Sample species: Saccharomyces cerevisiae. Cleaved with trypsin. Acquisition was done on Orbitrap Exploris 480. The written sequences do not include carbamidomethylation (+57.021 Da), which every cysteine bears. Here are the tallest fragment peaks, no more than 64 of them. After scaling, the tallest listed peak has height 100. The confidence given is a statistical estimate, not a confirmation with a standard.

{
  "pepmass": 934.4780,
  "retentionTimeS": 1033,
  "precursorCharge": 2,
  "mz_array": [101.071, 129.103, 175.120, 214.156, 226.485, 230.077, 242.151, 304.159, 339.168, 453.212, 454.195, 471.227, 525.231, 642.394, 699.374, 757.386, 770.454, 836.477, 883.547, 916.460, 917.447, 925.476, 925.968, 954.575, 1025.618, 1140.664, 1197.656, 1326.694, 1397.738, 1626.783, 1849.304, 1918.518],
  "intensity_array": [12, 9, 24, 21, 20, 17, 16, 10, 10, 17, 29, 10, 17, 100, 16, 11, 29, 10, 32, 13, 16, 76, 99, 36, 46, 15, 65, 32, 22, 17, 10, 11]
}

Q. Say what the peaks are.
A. a(1) (101.07) | y(1) (175.12) | a(2) (214.16) | int(ND) (230.08) | b(2) (242.15) | y(2) (304.16) | b(3)-NH3 (339.17) | b(4)-H2O (453.21) | b(4)-NH3 (454.20) | b(4) (471.23) | b(5)-NH3 (525.23) | y(5) (642.39) | y(13)++ (699.37) | y(6) (770.45) | y(7) (883.55) | parent-H2O++ (925.48) | parent-NH3++ (925.97) | y(8) (954.58) | y(9) (1025.62) | y(11) (1197.66) | y(12) (1326.69) | y(13) (1397.74) | y(15) (1626.78)

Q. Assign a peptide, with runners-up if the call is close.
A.
1) QLNDAEGDAALQPLKER | high, 99%

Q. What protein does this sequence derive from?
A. Protein SLA2 (SLA2, P33338), residues 211 to 227.

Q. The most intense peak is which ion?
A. The ion y(5) gives the peak at m/z 642.394; it corresponds to the last 5 residues (PLKER), charge 1+.

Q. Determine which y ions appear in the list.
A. y1, y2, y5, y6, y7, y8, y9, y11, y12, y13 and y15.